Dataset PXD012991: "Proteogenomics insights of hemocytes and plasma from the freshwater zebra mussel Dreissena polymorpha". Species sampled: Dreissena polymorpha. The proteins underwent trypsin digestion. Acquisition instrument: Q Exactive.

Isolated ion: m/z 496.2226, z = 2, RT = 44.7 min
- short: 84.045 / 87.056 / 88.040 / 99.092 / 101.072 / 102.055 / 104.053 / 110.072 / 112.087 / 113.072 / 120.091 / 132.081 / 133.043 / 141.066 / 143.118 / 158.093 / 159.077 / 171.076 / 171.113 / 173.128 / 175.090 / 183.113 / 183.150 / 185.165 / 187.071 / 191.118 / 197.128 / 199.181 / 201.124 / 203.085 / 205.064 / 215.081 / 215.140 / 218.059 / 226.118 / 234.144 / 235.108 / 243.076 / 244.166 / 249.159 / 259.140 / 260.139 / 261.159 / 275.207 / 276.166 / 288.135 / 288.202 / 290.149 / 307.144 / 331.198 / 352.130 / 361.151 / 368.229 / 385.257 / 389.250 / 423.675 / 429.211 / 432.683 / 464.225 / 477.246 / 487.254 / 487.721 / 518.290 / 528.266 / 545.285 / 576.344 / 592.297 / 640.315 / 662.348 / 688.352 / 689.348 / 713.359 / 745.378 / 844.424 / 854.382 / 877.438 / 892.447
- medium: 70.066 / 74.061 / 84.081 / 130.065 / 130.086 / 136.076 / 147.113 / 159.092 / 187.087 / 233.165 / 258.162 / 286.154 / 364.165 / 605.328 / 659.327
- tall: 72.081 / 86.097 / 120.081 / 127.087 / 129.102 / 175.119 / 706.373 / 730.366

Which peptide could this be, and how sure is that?
M(ox)GFYLGC(cam)K
Probability correct: 99%

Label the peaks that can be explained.
147.11 [y1], 307.14 [y2], 364.17 [y3], 477.25 [y4], 640.32 [y5], 205.06 [b2], 352.13 [b3], 129.10 [y1-H2O], 130.09 [y1-NH3], 141.07 [b2-CH4SO], 288.14 [b3-CH4SO], 464.23 [precursor-CH4SO^2], 84.08 [imm K-NH3], 86.10 [imm L/I], 104.05 [imm M], 120.08 [imm F], 133.04 [imm C(cam)], 136.08 [imm Y]
Further peaks fit a co-eluting peptide: VWTSELTR/2 at m/z 496.26, with 175.12 [y1], 276.17 [y2], 286.15 [b2], 389.25 [y3], 518.29 [y4], 605.33 [y5], 706.37 [y6], 892.45 [y7]